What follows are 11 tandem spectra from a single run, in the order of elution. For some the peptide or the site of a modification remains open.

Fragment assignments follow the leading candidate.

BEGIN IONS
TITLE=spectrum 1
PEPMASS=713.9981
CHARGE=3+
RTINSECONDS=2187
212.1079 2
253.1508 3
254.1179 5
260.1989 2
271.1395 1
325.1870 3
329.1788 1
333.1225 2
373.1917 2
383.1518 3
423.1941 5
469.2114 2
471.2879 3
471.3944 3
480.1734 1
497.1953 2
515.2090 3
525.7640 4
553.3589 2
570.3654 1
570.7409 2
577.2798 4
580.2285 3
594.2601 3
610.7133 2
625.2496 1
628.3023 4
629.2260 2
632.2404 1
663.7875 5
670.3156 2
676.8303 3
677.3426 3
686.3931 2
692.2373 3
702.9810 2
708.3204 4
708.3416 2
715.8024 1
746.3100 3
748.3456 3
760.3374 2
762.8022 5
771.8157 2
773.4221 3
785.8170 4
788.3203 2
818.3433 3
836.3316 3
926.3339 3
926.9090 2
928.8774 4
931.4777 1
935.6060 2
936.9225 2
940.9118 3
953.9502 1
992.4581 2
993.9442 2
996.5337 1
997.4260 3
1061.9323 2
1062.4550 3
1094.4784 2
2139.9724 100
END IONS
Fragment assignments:
y2: 260.1989
y4: 471.2879
y5: 570.3654
y12(2+): 676.8303
y17(2+): 992.4581
b2: 271.1395
b4: 515.2090
b5: 628.3023
b6: 788.3203
b13(2+): 785.8170
b16(2+): 940.9118
b17(2+): 997.4260
y9-NH3(2+): 525.7640
y13-NH3(2+): 748.3456
y16-NH3(2+): 926.9090
b2-NH3: 254.1179
b3-NH3: 383.1518
b4-H2O: 497.1953
precursor-NH3(3+): 708.3204
precursor: 2139.9724
internal PNI: 325.1870
Likeliest peptide: [Formyl]-KNEDIC[Carbamidomethyl]PSTHNMDVPNIK 80% or K[Formyl]NEDIC[Carbamidomethyl]PSTHNMDVPNIK 5%
Too few site-determining ions to place the modification firmly.

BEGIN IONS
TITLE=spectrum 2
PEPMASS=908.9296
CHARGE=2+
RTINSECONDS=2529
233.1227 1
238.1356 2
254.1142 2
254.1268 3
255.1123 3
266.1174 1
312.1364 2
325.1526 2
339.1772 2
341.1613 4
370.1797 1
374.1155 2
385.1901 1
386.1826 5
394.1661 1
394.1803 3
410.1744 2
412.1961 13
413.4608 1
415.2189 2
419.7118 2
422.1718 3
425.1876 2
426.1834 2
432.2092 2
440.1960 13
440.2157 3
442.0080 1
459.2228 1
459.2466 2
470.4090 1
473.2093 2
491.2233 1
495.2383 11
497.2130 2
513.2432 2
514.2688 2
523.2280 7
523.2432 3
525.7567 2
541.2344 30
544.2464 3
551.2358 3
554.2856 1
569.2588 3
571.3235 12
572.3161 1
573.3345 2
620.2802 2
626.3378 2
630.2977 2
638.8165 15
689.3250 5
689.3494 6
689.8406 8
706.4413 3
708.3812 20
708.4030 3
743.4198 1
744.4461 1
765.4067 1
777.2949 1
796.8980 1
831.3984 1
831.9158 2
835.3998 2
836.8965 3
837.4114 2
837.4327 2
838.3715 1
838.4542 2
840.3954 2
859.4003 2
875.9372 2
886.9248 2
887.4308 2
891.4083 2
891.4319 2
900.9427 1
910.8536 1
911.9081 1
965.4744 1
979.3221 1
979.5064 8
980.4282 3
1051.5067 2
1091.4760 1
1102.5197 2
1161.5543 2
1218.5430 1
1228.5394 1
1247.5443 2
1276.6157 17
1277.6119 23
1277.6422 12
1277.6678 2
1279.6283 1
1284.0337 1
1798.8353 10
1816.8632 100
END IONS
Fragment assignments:
y5: 571.3235
y6: 708.3812
y7: 837.4114
y9: 979.5064
y12: 1276.6157
y12(2+): 638.8165
y13(2+): 689.3494
b3: 254.1142
b4: 440.1960
b5: 541.2344
b8: 838.3715
b10: 980.4282
y5-NH3: 554.2856
y8-NH3: 891.4319
y11-H2O: 1161.5543
y12-NH3(2+): 630.2977
b5-H2O: 523.2280
b6-H2O: 620.2802
b9-H2O: 891.4083
b11-H2O: 1091.4760
b12-H2O: 1228.5394
a4: 412.1961
a5: 513.2432
precursor: 1816.8632
internal GPW: 341.1613
internal PWT: 385.1901
internal PEAAA: 440.2157
internal PEAAAE: 569.2588
y12 M+1: 1277.6119
Likeliest peptide: [Formyl]-AGPWTPEAAAEHPEAVR 35%

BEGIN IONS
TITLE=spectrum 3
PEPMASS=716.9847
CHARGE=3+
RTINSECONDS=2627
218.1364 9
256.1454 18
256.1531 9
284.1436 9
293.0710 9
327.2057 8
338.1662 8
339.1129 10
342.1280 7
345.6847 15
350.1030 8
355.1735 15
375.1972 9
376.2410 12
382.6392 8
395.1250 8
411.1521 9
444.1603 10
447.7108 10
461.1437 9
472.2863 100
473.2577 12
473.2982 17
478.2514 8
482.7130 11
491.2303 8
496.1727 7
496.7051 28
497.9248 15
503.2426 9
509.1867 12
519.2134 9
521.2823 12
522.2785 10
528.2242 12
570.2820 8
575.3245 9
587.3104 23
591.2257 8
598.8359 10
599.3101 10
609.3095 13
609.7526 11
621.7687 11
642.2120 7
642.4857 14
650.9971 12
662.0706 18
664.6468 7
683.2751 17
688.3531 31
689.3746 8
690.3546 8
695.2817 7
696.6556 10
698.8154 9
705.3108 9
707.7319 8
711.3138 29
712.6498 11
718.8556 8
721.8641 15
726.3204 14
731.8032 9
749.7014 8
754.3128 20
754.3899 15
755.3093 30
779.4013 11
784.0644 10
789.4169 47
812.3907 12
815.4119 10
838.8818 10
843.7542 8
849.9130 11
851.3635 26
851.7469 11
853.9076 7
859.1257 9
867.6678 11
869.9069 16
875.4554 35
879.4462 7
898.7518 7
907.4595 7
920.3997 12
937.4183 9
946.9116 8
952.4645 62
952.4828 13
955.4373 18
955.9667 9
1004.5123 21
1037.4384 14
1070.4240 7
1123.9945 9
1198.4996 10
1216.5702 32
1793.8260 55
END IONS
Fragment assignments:
y4: 472.2863
y5: 587.3104
y6: 688.3531
y7: 789.4169
y8: 952.4645
y16(2+): 955.4373
b6: 683.2751
b7: 754.3128
b8: 851.3635
b9: 1037.4384
y5-NH3: 570.2820
y16-NH3(2+): 946.9116
b4-NH3: 395.1250
precursor-NH3(3+): 711.3138
internal APW: 355.1735
Likeliest peptide: [Formyl]-NPDGDRAPWC[Carbamidomethyl]YTTDPTVR 80%

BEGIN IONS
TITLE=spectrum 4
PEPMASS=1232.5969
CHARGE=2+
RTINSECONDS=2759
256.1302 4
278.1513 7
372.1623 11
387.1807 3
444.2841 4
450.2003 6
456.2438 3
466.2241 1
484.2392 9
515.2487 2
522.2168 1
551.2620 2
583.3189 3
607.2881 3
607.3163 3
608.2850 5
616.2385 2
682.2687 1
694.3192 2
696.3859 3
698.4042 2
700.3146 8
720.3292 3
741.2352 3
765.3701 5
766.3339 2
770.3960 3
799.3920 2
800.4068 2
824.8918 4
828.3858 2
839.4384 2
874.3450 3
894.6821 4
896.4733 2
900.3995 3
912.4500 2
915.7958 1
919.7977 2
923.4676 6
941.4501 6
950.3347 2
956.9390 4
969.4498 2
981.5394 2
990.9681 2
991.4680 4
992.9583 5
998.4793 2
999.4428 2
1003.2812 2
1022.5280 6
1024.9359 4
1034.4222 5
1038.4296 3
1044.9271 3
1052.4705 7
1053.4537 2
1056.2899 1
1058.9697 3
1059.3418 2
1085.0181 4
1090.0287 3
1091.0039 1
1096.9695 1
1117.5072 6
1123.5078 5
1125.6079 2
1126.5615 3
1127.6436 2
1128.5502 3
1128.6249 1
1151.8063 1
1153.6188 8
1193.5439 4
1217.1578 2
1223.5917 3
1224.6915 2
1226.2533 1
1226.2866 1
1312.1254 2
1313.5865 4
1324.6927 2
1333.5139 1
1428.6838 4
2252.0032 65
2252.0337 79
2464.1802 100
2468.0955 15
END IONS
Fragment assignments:
y2: 278.1513
y6: 607.2881
y7: 694.3192
y8: 765.3701
y11: 1052.4705
y12: 1123.5078
y19(2+): 941.4501
y23: 2252.0337
b6: 583.3189
b7: 696.3859
b9: 912.4500
b11: 1153.6188
y23-H2O(2+): 1117.5072
b10-H2O: 1022.5280
precursor-H2O(2+): 1223.5917
precursor: 2464.1802
internal P[Oxidation]AA: 256.1302
internal P[Oxidation]AADL: 484.2392
Likeliest peptide: VIP[Oxidation]AADLSEQISTAGTEASGTGNMK 35%

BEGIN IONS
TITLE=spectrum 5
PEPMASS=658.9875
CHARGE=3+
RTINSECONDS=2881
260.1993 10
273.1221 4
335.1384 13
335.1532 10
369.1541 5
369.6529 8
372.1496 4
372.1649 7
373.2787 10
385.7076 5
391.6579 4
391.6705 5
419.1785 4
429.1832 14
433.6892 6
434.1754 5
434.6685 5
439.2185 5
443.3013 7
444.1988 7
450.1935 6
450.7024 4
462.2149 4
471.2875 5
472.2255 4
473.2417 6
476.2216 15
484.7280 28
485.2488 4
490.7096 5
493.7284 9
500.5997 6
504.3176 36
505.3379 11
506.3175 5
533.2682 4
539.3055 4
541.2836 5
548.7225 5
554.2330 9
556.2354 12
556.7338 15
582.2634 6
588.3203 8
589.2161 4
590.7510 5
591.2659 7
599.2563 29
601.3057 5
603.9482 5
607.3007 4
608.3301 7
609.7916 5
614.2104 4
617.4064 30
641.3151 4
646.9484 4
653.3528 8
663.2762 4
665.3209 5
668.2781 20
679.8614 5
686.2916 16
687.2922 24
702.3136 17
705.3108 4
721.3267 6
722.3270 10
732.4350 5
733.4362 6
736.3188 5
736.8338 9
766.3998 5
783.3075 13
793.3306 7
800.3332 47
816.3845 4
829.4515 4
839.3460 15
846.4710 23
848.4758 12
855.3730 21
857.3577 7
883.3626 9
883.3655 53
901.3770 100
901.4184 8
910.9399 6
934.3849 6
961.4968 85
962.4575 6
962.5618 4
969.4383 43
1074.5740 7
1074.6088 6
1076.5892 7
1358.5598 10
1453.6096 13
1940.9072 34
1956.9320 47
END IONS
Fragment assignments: none made
Likeliest peptide: unassigned

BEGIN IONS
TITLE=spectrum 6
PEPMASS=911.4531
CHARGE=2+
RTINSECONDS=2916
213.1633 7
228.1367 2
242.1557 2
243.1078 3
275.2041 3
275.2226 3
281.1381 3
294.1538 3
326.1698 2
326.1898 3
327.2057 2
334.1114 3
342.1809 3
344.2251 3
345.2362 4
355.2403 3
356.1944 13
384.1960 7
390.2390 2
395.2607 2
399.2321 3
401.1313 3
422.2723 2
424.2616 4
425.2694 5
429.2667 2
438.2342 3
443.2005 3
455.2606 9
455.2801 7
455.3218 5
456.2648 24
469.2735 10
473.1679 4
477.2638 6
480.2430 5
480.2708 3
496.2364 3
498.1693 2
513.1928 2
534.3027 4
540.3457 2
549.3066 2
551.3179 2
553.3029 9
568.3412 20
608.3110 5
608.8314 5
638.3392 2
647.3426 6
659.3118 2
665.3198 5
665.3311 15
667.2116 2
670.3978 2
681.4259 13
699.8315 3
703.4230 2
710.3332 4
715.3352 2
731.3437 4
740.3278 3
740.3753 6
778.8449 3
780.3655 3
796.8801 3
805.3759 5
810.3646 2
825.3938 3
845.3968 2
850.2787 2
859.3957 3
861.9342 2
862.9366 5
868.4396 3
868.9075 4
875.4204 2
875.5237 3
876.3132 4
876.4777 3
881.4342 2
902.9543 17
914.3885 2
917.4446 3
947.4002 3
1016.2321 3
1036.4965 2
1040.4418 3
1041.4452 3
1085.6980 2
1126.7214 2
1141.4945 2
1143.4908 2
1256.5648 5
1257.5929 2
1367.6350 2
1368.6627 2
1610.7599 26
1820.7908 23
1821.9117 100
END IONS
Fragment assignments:
y2: 275.2041
y3: 390.2390
y4: 477.2638
y5: 608.3110
y6: 665.3311
y7: 780.3655
y9: 1040.4418
y10: 1141.4945
y12: 1367.6350
y14(2+): 805.3759
y15(2+): 861.9342
b2: 213.1633
b3: 327.2057
b4: 455.2606
b5: 568.3412
b6: 681.4259
y14-NH3(2+): 796.8801
b4-NH3: 438.2342
b5-NH3: 551.3179
precursor-NH3(2+): 902.9543
precursor: 1821.9117
internal INQ: 356.1944
y9 M+1: 1041.4452
Likeliest peptide: VINQILTEMDGMSS[Formyl]KK 70% or VINQILTEMDGMS[Formyl]SKK 10%
Too few site-determining ions to place the modification firmly.

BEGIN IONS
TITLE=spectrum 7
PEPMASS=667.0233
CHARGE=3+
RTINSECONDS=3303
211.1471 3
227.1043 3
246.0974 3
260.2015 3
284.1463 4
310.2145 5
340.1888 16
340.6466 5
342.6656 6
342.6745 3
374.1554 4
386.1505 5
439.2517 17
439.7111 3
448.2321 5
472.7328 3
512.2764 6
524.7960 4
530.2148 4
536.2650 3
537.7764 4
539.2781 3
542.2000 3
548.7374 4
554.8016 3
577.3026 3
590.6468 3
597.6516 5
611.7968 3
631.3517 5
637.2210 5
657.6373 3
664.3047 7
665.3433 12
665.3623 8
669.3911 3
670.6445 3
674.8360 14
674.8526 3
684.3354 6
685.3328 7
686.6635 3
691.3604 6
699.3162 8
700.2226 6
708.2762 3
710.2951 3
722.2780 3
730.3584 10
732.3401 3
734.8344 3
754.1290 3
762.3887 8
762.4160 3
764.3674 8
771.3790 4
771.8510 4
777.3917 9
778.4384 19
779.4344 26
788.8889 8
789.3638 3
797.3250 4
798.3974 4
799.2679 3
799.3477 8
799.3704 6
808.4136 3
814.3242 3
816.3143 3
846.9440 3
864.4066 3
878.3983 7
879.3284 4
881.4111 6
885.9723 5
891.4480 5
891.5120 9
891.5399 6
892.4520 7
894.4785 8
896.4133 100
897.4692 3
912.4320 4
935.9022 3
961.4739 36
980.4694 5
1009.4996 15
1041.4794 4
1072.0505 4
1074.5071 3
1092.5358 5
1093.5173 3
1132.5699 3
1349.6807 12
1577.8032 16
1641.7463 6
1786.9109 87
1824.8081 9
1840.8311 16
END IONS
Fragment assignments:
y2: 260.2015
y4: 512.2764
y6: 684.3354
y6(2+): 342.6656
y7: 799.3477
y8: 896.4133
y9: 1009.4996
y12(2+): 674.8360
y14(2+): 788.8889
y16: 1786.9109
b3: 310.2145
y8-H2O: 878.3983
y8-H2O(2+): 439.7111
y13-H2O(2+): 730.3584
internal PIVE: 439.2517
internal PDGDHD: 637.2210
internal PIVEPE: 665.3433
Likeliest peptide: LVPIVEPEILPDGDHDLK 50% or IVPIVEPEILPDGDHDLK 50%
Leucine and isoleucine cannot be told apart here.

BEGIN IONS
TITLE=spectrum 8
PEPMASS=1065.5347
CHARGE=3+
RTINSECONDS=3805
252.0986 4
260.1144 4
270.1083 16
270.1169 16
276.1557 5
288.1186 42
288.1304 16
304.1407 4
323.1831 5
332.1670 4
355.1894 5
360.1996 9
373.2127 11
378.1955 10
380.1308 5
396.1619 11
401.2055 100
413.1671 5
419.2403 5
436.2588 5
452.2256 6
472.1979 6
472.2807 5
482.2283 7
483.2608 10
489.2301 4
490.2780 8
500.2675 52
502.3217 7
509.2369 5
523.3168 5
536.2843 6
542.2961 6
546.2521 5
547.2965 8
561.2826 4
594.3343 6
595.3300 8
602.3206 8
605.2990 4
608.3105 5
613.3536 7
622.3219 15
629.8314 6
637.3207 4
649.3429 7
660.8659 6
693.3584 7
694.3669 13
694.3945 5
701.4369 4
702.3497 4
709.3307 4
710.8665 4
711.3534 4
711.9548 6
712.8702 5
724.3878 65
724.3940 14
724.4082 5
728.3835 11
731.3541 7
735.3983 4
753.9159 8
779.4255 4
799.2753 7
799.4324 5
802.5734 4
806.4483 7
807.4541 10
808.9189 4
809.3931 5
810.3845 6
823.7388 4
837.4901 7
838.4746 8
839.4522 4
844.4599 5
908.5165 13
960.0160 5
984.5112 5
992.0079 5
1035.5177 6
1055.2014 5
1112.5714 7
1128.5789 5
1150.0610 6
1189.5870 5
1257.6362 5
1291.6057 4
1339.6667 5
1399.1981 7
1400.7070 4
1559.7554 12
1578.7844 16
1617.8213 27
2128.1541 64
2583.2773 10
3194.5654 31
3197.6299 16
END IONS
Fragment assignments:
y3: 419.2403
y4: 490.2780
y6: 724.3940
y7: 837.4901
y8: 908.5165
y9(2+): 536.2843
y10: 1128.5789
y11: 1257.6362
y12(2+): 710.8665
y14(2+): 808.9189
y20(2+): 1112.5714
y24(2+): 1291.6057
b3: 288.1186
b4: 401.2055
b5: 500.2675
b6: 613.3536
b7: 728.3835
b8: 799.4324
b16: 1578.7844
y12-NH3(2+): 702.3497
y22-H2O(2+): 1189.5870
y25-NH3(2+): 1339.6667
b3-H2O: 270.1083
b15-H2O(2+): 731.3541
a5: 472.2807
internal VTHN: 452.2256
Likeliest peptide: [Formyl]-TTGIVLDAGDGVTHNVPVYEGYALPHAIMR 90%
PTMs: formylation on the N-terminus | Molecular formula: C142H220N38O44S | Error: -1.4 ppm | Intensity explained: 36%

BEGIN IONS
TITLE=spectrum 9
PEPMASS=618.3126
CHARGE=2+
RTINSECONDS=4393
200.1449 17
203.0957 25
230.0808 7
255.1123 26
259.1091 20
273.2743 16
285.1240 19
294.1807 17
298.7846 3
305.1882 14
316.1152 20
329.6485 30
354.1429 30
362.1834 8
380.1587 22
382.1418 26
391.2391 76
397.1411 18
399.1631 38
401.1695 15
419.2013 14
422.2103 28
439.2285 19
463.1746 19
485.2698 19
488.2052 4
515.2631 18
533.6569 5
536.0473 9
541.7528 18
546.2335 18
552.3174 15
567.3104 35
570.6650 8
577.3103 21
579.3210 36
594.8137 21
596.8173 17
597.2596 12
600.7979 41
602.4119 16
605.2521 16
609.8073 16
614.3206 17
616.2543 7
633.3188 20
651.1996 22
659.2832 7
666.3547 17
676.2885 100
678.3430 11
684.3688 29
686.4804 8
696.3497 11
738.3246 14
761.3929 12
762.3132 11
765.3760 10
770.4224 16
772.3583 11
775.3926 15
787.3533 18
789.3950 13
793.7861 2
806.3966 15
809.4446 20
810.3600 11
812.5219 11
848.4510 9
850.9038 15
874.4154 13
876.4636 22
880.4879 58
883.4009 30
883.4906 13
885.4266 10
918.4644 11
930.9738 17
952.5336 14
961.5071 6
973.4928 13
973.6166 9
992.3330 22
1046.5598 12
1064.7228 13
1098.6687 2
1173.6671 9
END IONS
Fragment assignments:
y2: 294.1807
y3: 391.2391
y4: 577.3103
b3: 285.1240
b4: 399.1631
b5: 546.2335
b4-NH3: 382.1418
precursor-NH3(2+): 609.8073
Likeliest peptide: [Formyl]-AANNFLWPFK 40%

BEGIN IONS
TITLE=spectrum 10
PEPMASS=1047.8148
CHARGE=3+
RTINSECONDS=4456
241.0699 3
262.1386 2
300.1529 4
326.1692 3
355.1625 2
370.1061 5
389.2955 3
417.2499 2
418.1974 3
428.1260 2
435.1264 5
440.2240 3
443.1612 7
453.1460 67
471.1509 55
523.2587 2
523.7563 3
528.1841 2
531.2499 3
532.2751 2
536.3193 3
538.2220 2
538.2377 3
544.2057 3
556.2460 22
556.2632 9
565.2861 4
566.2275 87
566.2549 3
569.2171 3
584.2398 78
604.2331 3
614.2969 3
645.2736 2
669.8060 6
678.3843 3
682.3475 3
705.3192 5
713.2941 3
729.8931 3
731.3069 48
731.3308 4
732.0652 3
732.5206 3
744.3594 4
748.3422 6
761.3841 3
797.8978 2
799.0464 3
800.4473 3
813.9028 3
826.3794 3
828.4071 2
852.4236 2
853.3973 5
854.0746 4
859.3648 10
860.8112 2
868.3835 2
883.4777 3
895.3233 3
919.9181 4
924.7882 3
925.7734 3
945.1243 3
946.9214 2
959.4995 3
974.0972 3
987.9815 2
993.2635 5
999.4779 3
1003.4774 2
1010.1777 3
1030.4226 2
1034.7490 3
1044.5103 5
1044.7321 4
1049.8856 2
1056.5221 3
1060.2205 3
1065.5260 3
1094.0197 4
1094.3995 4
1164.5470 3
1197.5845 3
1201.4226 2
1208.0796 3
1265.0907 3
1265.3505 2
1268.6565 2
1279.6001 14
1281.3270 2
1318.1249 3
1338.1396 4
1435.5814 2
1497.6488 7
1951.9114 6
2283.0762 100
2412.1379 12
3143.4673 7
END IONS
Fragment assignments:
y9: 1056.5221
y12(2+): 682.3475
y14(2+): 761.3841
y17(2+): 919.9181
y18: 1951.9114
y21: 2283.0762
y23(2+): 1279.6001
y25(3+): 924.7882
b3: 370.1061
b4: 471.1509
b5: 584.2398
b6: 731.3069
b7: 859.3648
b4-H2O: 453.1460
b5-H2O: 566.2275
b6-H2O: 713.2941
a4: 443.1612
a5: 556.2460
Likeliest peptide: C[Pyro-carbamidomethyl]PETLFQPSFIGMESAGIHETTYNGIMK 40%

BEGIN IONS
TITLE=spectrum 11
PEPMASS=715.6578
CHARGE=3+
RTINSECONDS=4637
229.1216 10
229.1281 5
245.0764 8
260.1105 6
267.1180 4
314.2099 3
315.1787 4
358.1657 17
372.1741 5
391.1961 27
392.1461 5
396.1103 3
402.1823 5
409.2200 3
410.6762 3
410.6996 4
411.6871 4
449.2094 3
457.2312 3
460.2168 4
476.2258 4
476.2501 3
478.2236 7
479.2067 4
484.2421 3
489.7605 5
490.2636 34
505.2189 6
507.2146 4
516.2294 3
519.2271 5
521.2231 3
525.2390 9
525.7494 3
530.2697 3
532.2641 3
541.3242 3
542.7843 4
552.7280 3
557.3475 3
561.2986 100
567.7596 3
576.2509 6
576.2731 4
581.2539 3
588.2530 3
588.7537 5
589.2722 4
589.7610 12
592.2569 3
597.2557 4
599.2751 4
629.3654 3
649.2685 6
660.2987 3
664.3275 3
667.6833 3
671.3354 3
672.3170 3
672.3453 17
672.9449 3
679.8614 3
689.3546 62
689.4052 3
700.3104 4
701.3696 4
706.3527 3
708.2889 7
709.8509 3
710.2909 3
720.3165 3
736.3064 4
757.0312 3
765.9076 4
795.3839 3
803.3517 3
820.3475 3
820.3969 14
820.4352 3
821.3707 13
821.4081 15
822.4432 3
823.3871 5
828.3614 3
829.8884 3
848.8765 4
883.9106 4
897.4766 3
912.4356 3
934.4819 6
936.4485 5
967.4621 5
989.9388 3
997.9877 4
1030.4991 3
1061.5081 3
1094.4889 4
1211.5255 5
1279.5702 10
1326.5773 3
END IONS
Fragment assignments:
y5: 561.2986
y6: 689.3546
y7: 820.3969
y7(2+): 410.6996
y8: 967.4621
y10: 1211.5255
b4: 478.2236
b6: 708.2889
b7: 821.3707
b9(2+): 525.2390
b10(2+): 589.7610
b14(2+): 828.3614
y6-H2O: 671.3354
y6-NH3: 672.3170
y10-H2O(2+): 597.2557
b4-H2O: 460.2168
b7-H2O: 803.3517
b7-H2O(2+): 402.1823
b9-H2O(2+): 516.2294
b10-NH3(2+): 581.2539
b12-NH3(2+): 720.3165
internal DL: 229.1216
internal DE: 245.0764
internal IDE: 358.1657
internal DEF: 392.1461
internal DDLI: 457.2312
internal YDDL: 507.2146
Likeliest peptide: GKEYDDLIDEFMQAVT[Formyl]DK 85%
PTMs: formylation on T16 | Molecular formula: C93H141N21O35S | Error: -4.8 ppm | Intensity explained: 47%

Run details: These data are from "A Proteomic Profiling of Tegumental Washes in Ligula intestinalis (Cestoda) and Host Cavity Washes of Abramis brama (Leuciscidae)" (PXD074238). Sample details: extract: PBS wash with protease inhibitors. Protein digestion was performed with trypsin. Instrument for these spectra: timsTOF Pro.